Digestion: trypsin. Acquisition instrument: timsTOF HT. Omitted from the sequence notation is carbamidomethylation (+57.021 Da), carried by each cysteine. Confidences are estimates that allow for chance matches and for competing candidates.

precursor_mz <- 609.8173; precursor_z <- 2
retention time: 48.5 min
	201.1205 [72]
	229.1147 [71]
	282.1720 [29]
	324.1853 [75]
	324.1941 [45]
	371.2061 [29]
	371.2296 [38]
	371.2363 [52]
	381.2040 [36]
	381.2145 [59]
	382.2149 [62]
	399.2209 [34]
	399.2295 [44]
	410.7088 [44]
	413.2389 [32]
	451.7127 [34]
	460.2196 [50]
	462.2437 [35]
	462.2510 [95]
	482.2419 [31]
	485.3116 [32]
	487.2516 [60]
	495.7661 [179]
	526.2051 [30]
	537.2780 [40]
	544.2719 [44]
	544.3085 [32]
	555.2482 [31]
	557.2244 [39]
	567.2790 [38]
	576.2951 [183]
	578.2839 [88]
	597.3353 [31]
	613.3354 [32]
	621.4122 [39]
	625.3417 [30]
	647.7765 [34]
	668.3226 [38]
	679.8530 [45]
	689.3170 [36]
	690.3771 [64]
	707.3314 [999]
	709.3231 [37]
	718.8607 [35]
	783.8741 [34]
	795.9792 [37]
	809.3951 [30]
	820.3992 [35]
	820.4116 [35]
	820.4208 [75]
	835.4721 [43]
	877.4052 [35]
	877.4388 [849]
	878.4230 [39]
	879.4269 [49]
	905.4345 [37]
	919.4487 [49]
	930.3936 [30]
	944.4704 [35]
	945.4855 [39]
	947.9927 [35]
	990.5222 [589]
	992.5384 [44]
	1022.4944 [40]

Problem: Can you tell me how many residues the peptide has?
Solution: Length: 11 residues.

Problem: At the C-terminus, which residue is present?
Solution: R, arginine.

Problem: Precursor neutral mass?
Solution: By the relation M = (m/z − 1.00728) × 2, M is 1217.620 Da.

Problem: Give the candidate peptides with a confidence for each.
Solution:
- EVLGIMNGVMR (almost certain)

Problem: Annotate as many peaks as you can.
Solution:
a2	201.12
b2	229.11
b3-18	324.19
a4	371.23
b4-18	381.21
b4	399.22
y7^2	410.71
y4	462.25
y9-17^2	487.25
y9^2	495.77
y5	576.30
b6-18	625.34
y6	707.33
y7	820.42
y8	877.44
y9	990.52